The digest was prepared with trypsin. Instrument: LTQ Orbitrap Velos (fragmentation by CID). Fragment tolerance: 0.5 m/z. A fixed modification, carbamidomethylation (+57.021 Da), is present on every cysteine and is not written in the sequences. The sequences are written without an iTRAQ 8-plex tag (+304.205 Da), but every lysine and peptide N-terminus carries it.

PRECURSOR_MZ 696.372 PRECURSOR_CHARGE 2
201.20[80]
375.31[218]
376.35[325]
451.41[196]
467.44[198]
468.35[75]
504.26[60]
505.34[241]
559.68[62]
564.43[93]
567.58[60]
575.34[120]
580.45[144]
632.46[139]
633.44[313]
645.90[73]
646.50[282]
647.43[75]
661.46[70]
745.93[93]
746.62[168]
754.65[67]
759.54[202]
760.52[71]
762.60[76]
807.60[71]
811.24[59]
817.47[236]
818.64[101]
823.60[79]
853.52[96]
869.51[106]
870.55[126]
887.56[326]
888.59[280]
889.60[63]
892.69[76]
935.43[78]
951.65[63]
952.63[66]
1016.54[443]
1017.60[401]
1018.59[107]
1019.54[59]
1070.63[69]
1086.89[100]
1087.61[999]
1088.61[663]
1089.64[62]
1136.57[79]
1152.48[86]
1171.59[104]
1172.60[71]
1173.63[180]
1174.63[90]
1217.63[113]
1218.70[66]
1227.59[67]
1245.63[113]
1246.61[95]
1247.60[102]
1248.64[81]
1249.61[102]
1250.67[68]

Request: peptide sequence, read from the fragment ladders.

The precursor, m/z 696.372 with charge state 2+, has neutral mass 1390.729 Da.

In the y series, reading runs from the C-terminus and begins at water plus a proton (19.018):
y? 375.31: +356.29 = residues not identified by this step
y? 504.26: +128.95 = E
y? 575.34: +71.08 = A
y? 646.50: +71.16 = A
y? 759.54: +113.04 = L/I
y? 887.56: +128.02 = Q
y? 1016.54: +128.98 = E
The whole peptide (MH+) lies 375.20 above the last y ion, matching A with the terminal +304.21

The b series is read from the N-terminus and starts from a proton (1.007):
b1 376.35: +375.34 = A with the terminal +304.21
b2 505.34: +128.99 = E
b3 633.44: +128.10 = Q
b4 746.62: +113.18 = L/I
b5 817.47: +70.85 = A
b6 888.59: +71.12 = A
b? 1217.63: +329.04 = residues not identified by this step
MH+ minus water minus the last b ion: 156.10 = R

From b 1217.63, y 375.31 and the neutral mass: 200.20 = possibly A + E, or L/I + S, or T + V (order not shown)

That gives AEQLAAE{200.20}R; these steps do not settle the rest. I and L are not distinguished.

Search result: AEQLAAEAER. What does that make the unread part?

200.20 Da is AE, whose residues add up to 200.080.
Its calculated mass is 1390.736 Da, and the precursor gives 1390.729.

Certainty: 99%
Fragment annotation:
375.31: y3
376.35: b1
504.26: y4
505.34: b2
575.34: y5
633.44: b3
646.50: y6
647.43: y6 13C
746.62: b4
759.54: y7
760.52: y7 13C
817.47: b5
818.64: b5 13C
869.51: y8-H2O
870.55: b6-H2O or y8-NH3
887.56: y8
888.59: b6
889.60: b6 13C
1016.54: y9
1070.63: b8-H2O
1217.63: b9
1218.70: b9 13C